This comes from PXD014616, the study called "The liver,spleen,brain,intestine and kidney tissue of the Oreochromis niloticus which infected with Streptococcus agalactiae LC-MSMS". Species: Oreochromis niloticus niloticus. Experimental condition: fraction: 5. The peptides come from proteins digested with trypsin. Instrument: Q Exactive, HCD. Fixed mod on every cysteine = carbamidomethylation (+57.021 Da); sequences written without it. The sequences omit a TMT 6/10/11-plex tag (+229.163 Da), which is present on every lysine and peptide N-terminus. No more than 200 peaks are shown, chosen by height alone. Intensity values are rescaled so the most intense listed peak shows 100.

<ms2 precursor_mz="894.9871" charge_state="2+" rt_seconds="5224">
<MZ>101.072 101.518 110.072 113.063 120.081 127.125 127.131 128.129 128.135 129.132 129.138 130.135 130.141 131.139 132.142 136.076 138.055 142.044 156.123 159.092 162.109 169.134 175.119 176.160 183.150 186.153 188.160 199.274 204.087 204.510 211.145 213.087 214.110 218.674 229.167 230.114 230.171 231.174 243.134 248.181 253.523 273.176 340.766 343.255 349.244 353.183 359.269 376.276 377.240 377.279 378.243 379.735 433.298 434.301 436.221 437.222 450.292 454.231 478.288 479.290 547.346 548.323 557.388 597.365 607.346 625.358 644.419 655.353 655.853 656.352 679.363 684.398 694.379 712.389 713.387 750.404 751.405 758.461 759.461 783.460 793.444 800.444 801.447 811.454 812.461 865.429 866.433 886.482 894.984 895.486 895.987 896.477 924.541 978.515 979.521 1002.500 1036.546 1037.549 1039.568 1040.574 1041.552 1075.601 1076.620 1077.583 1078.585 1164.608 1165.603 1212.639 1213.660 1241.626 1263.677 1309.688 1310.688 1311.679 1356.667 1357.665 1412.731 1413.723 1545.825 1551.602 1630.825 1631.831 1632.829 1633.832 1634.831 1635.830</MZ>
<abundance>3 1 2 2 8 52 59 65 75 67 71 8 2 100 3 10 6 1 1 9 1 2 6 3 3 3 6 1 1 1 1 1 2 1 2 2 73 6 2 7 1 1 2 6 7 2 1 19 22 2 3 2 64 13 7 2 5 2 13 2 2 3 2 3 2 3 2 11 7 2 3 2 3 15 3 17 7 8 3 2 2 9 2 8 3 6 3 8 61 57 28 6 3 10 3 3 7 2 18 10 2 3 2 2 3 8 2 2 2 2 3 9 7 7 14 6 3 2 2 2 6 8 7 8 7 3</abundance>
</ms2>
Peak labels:
- y1 +K, 376.276
- y2 +G, 433.298
- y3 +N[+0.9840], 548.323
- y4 +M, 679.363
- y5 +A, 750.404
- y6 +D, 865.429
- y7 +L, 978.515
- y8 +V, 1077.583
- y9 +S, 1164.608
- y10 +F, 1311.679
- y11 +T, 1412.731
- b1 +F, 377.240
- b2 +T, 478.288
- b3 +F, 625.358
- b4 +S, 712.389
- b5 +V, 811.454
- b6 +L, 924.541
- b7 +D, 1039.568
- b10 +AMN[+0.9840], 1356.667
- b3-18, 607.346
- b4-18, 694.379
- b5-18, 793.444
- a1, 349.244
- a2, 450.292
- a3, 597.365
- a4, 684.398
- a5, 783.460
- parent-17(2+), 886.482
- parent(2+), 894.984
- immonium F, 120.081
- tag ion, 230.171
- reporter ion, 127.125
- reporter ion, 127.131
- reporter ion, 128.129
- reporter ion, 128.135
- reporter ion, 129.132
- reporter ion, 129.138
- reporter ion, 130.135
- reporter ion, 130.141
- reporter ion, 131.139
- reporter ion M+1, 132.142
- tag ion M+1, 231.174
- y1 M+1, 377.279
- b1 M+1, 378.243
- y2 M+1, 434.301
- b2 M+1, 479.290
- b4 M+1, 713.387
- y5 M+1, 751.405
- b5 M+1, 812.461
- y6 M+1, 866.433
- parent(2+) M+1, 895.486
- parent(2+) M+2, 895.987
- y7 M+1, 979.521
- b7 M+1, 1040.574
- y8 M+1, 1078.585
- y9 M+1, 1165.603
- b10 M+1, 1357.665
- y11 M+1, 1413.723
Rank 1: FTFSVLDAMN[+0.9840]GK
Probability: 0.99
Could also be: none
Modified residues: deamidation on N10; Molecular formula: C76[13C]8H131N15[15N]2O23S; Calculated mass: 1787.9534 Da; Precursor mass error: +3.5 ppm; Matched intensity: 81%; Backbone bonds with an ion: 11 of 11; Taxon: Oreochromis niloticus; Measured neutral mass: 1787.960 Da